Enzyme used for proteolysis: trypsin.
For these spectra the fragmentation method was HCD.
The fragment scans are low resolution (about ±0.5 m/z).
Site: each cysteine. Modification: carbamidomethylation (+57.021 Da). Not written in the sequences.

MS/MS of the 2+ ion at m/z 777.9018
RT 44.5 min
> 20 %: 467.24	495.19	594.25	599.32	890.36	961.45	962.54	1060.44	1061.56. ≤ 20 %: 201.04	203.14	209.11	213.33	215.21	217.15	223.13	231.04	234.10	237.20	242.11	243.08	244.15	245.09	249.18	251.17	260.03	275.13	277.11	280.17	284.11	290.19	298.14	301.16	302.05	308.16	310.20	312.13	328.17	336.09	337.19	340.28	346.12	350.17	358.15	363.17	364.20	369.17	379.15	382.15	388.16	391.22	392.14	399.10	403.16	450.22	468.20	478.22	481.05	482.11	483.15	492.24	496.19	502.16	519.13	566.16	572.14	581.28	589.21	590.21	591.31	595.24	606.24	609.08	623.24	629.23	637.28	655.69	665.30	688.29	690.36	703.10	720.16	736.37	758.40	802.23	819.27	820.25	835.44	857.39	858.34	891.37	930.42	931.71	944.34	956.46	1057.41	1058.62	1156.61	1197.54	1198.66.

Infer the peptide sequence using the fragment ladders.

Given a precursor m/z of 777.9018 and a charge of 2+, the neutral mass equals 1553.789 Da.

Starting from water plus a proton (19.018), the y series reads from the C-terminus:
y 363.17: +344.15 = a gap, left open
y 492.24: +129.07 = E
y 589.21: +96.97 = P
y 720.16: +130.95 = M
y 819.27: +99.11 = V
y 890.36: +71.09 = A
y 961.45: +71.09 = A
y 1060.44: +98.99 = V
y 1197.54: +137.10 = H
The whole peptide (MH+) lies 357.26 above the last y ion, matching a gap, left open

b ladder, starting at 1.007 for a proton, read from the N-terminus:
b2 245.09: +244.08 = maybe D + E, or F + P, or L/I + M, or M(+15.99) + P; order not shown
b3 358.15: +113.06 = L/I
b4 495.19: +137.04 = H
b5 594.25: +99.06 = V
b6 665.30: +71.05 = A
b7 736.37: +71.07 = A
b8 835.44: +99.07 = V

So far the sequence reads [244.08]LHVAAVMPE[344.15], with masses in place of the unread parts. Leu and Ile weigh the same, so both are written L.

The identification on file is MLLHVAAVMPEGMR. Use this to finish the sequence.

ML weighs 244.125, for the gap of 244.08.
GMR weighs 344.163, for the gap of 344.15.
Peptide mass: 1553.788 Da (calculated).

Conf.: 0.99
Marked peaks:
- a2, 217.15
- b2, 245.09
- y3-NH3, 346.12
- b3, 358.15
- y3, 363.17
- a4, 467.24
- y4, 492.24
- b4, 495.19
- b4 isotope, 496.19
- y5-NH3, 572.14
- y5, 589.21
- y5 isotope, 590.21
- b5, 594.25
- b5 isotope, 595.24
- y11++, 599.32
- a6, 637.28
- b6, 665.30
- y6, 720.16
- b7, 736.37
- y7, 819.27
- y7 isotope, 820.25
- b8, 835.44
- y8, 890.36
- y8 isotope, 891.37
- y9-NH3, 944.34
- y9, 961.45
- y9 isotope, 962.54
- y10, 1060.44
- y10 isotope, 1061.56
- y11, 1197.54
- y11 isotope, 1198.66